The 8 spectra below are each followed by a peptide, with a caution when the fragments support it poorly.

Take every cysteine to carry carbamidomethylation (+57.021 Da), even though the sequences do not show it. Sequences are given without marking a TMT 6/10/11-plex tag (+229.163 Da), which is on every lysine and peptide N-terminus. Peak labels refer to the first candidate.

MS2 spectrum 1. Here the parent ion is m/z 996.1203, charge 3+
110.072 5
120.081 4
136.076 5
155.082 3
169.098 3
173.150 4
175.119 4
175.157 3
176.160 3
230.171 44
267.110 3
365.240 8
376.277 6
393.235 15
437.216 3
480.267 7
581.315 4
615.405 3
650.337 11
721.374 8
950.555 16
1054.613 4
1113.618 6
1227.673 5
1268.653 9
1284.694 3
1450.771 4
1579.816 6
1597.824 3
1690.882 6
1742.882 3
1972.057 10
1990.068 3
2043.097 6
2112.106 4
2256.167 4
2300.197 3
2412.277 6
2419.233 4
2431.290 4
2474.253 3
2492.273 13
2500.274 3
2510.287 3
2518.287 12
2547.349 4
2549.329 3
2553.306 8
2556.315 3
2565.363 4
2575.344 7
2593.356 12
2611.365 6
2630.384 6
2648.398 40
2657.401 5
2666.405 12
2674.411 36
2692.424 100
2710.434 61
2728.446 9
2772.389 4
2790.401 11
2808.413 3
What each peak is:
  950.555 y6
  1113.618 y7
  393.235 b1
  480.267 b2
  581.315 b3
  650.337 b4-H3PO4
  721.374 b5-H3PO4
  365.240 a1
  136.076 immonium Y
  230.171 whole tag
Putative peptide: YSTS(ph)APAIS(ph)RGPS(ph)EYPTKNYV [80%]; else something else [20%]

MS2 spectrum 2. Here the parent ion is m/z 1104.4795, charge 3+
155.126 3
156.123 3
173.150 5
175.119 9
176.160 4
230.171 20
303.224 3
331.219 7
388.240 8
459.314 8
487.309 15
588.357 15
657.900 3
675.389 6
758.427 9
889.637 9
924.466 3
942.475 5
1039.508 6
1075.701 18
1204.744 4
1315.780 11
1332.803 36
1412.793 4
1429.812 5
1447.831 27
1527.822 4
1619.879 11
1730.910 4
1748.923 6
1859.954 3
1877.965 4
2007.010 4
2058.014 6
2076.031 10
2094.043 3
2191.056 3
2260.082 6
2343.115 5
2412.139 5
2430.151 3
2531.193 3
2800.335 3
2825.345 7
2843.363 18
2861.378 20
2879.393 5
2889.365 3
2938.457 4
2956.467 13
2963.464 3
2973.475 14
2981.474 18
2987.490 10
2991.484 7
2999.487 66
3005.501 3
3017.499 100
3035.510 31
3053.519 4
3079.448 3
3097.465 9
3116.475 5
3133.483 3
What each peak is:
  175.119 y1
  889.637 y3
  1075.701 y5
  1204.744 y6
  1332.803 y7
  1447.831 y8
  1619.879 y10
  1748.923 y11
  1877.965 y12
  2007.010 y13
  331.219 b1
  388.240 b2
  487.309 b3
  588.357 b4
  675.389 b5
  1315.780 y7-NH3
  657.900 y7-H2O 2+
  1429.812 y8-H2O
  1730.910 y11-H2O
  1859.954 y12-H2O
  2076.031 y14-H3PO4
  2191.056 y15-H3PO4
  758.427 b6-H3PO4
  303.224 a1
  459.314 a3
  230.171 whole tag
Putative peptide: TGVTST(ph)S(ph)DS(ph)EEEGDDQEGEKKR [95%]

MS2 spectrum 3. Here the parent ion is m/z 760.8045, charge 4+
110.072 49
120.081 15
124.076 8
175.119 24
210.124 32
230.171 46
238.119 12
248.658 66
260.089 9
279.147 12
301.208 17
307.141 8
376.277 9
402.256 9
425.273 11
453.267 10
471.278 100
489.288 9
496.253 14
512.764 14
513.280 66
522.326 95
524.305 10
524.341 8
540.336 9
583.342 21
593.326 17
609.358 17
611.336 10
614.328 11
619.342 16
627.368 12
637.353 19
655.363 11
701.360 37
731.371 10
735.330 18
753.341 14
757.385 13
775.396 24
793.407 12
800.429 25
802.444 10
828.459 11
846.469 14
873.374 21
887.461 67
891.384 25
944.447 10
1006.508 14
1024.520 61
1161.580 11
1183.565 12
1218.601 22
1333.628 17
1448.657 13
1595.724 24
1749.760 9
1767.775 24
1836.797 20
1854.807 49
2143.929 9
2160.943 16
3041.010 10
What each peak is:
  175.119 y1
  513.280 y5
  614.328 y6
  701.360 y7
  800.429 y8
  887.461 y9
  1024.520 y10
  512.764 y10 2+
  1161.580 y11
  1218.601 y12
  1333.628 y13
  1448.657 y14
  1595.724 y15
  1767.775 y17
  1854.807 y18
  301.208 b1
  402.256 b2
  753.341 b5
  496.253 y5-NH3
  1006.508 y10-H2O
  1749.760 y17-H2O
  1836.797 y18-H2O
  471.278 b3-H3PO4
  655.363 b5-H3PO4
  735.330 b5-H2O
  260.089 int SGD
  110.072 immonium H
  120.081 immonium F
  230.171 whole tag
Putative peptide: ATS(ph)PSS(ph)S(ph)VSGDFDDGHHSVSTPGPSR [35%]; else ATS(ph)PSSS(ph)VS(ph)GDFDDGHHSVSTPGPSR [30%]; else ATS(ph)PSS(ph)SVS(ph)GDFDDGHHSVSTPGPSR [10%]; else ATSPS(ph)S(ph)S(ph)VSGDFDDGHHSVSTPGPSR [10%]; else something else [15%]

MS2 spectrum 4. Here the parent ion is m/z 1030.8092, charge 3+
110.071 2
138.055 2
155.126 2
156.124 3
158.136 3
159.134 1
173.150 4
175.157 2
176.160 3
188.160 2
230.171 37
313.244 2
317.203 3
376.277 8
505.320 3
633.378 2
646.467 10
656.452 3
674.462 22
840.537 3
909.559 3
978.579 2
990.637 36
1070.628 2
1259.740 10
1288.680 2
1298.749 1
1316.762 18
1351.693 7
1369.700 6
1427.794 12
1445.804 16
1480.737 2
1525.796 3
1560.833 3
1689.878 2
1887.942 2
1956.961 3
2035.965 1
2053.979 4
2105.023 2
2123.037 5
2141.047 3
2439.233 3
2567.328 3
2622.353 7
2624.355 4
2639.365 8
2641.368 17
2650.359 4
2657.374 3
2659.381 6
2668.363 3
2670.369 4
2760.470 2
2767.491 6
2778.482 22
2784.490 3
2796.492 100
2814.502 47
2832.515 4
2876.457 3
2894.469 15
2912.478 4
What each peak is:
  376.277 y1
  505.320 y2
  633.378 y3
  990.637 y4
  1259.740 y7
  1316.762 y8
  1445.804 y9
  1560.833 y10
  1689.878 y11
  317.203 b1
  674.462 b2
  1298.749 y8-H2O
  1427.794 y9-H2O
  1887.942 y13-H3PO4
  656.452 b2-H2O
  840.537 b4-H3PO4
  646.467 a2
  230.171 whole tag
Putative peptide: SKPS(ph)S(ph)S(ph)EEDEGPGDKQEK [98%]

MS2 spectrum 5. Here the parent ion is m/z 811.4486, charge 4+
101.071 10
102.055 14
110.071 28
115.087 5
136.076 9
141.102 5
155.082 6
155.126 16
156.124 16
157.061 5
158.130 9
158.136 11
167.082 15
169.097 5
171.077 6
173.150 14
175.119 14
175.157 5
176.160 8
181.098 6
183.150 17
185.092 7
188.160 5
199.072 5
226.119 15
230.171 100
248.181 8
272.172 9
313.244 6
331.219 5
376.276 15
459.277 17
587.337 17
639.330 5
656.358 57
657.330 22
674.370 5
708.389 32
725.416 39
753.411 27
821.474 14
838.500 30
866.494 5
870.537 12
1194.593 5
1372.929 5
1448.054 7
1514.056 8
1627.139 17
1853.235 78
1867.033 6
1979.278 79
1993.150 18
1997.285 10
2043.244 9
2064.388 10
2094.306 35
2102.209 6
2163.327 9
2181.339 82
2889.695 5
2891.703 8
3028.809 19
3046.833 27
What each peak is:
  175.119 y1
  272.172 y2
  1514.056 y7
  1627.139 y8
  1853.235 y10
  331.219 b1
  459.277 b2
  587.337 b3
  674.370 b4
  1979.278 y12-H3PO4
  2094.306 y13-H3PO4
  656.358 b4-H2O
  753.411 b5-H2O
  866.494 b6-H2O
  101.071 immonium Q
  102.055 immonium E
  230.171 whole tag
Putative peptide: TQQSPIS(ph)N(deam)GS(ph)PELGIKKKPR [90%]

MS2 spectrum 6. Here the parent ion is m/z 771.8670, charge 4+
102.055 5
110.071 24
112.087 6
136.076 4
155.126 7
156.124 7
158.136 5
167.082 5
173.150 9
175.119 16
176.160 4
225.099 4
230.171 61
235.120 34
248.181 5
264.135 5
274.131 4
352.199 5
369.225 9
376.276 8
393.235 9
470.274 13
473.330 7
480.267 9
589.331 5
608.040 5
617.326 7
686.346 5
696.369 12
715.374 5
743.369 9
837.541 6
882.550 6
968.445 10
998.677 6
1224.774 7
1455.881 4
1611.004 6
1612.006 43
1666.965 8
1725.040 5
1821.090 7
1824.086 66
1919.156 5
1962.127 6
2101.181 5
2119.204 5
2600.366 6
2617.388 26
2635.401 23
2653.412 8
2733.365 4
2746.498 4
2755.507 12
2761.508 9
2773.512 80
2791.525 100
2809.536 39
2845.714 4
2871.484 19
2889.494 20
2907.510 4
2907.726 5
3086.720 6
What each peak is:
  175.119 y1
  369.225 y3
  470.274 y4
  696.369 y6
  1611.004 y10
  393.235 b1
  480.267 b2
  617.326 b3
  352.199 y3-NH3
  686.346 b4-H3PO4
  743.369 b5-H3PO4
  589.331 a3
  102.055 immonium E
  110.071 immonium H
  112.087 immonium R-NH3
  136.076 immonium Y
  230.171 whole tag
Putative peptide: YSHS(ph)GSS(ph)S(ph)PDTKVKPETPPR [35%]; else YSHS(ph)GS(ph)SS(ph)PDTKVKPETPPR [30%]; else YSHS(ph)GS(ph)S(ph)SPDTKVKPETPPR [20%]; else YSHSGS(ph)S(ph)S(ph)PDTKVKPETPPR [10%]

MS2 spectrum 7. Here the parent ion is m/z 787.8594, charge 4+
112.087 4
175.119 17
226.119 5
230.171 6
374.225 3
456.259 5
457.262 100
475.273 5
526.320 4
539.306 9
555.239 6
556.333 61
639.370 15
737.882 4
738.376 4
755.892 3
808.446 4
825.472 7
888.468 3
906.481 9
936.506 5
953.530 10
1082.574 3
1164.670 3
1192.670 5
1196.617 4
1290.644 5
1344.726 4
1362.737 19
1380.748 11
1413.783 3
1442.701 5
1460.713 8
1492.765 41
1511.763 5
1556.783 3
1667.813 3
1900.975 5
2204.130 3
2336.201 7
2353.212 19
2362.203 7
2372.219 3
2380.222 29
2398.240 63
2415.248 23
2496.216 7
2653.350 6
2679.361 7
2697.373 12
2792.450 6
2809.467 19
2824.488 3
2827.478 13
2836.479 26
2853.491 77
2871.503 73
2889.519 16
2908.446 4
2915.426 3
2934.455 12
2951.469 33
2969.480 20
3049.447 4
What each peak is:
  175.119 y1
  556.333 y4
  374.225 b2
  555.239 b3
  1290.644 b10
  539.306 y4-NH3
  639.370 y5-H3PO4
  825.472 y7-H3PO4
  953.530 y8-H3PO4
  1082.574 y9-H3PO4
  1196.617 y10-H3PO4
  1492.765 y13-H3PO4
  2496.216 y22-H3PO4
  457.262 b3-H3PO4
  1192.670 b10-H3PO4
  1460.713 b12-H3PO4
  112.087 immonium R-NH3
  230.171 whole tag
Putative peptide: SGT(ph)PPRQGSITS(ph)PQANEQSVT(ph)PQRR [85%]; else something else [15%]

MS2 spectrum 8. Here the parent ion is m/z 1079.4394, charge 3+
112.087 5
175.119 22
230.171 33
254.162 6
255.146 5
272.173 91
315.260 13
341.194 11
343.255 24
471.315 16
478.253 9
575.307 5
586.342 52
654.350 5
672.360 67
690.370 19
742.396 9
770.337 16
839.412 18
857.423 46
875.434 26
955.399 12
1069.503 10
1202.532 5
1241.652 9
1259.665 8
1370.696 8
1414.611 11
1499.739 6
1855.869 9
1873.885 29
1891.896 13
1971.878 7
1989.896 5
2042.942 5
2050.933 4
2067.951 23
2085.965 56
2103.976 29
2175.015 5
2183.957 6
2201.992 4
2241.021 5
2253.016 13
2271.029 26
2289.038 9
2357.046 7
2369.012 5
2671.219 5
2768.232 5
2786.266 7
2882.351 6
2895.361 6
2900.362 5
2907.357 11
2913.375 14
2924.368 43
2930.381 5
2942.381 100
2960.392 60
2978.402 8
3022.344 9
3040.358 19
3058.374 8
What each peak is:
  175.119 y1
  272.173 y2
  770.337 y6
  343.255 b1
  471.315 b2
  586.342 b3
  955.399 b6
  254.162 y2-H2O
  255.146 y2-NH3
  341.194 y3-H3PO4
  478.253 y4-H3PO4
  575.307 y5-H3PO4
  672.360 y6-H3PO4
  1971.878 y18-H3PO4
  2183.957 y20-H3PO4
  742.396 b5-H3PO4
  857.423 b6-H3PO4
  1069.503 b8-H3PO4
  2201.992 b19-H3PO4
  2369.012 b20-H3PO4
  315.260 a1
  112.087 immonium R-NH3
  230.171 whole tag
Putative peptide: LQDSS(ph)DPDTGSEEEGSSRLS(ph)PPHS(ph)PR [35%]; else LQDS(ph)SDPDTGSEEEGSSRLS(ph)PPHS(ph)PR [15%]; else LQDSS(ph)DPDTGS(ph)EEEGSSRLSPPHS(ph)PR [15%]; else LQDSS(ph)DPDT(ph)GSEEEGSSRLSPPHS(ph)PR [10%]; else something else [25%]

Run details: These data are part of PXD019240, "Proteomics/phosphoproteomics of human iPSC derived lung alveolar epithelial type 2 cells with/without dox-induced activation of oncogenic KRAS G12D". The material is from Homo sapiens. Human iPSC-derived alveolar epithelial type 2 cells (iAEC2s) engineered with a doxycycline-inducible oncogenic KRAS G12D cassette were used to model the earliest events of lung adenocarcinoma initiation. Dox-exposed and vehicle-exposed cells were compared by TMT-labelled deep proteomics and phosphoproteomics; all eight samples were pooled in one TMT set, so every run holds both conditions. Proteolytic enzyme: trypsin. Acquisition instrument: Q Exactive HF-X. Peaks come from MaxQuant's processed lists, in which most multiply charged fragments are given as 1+.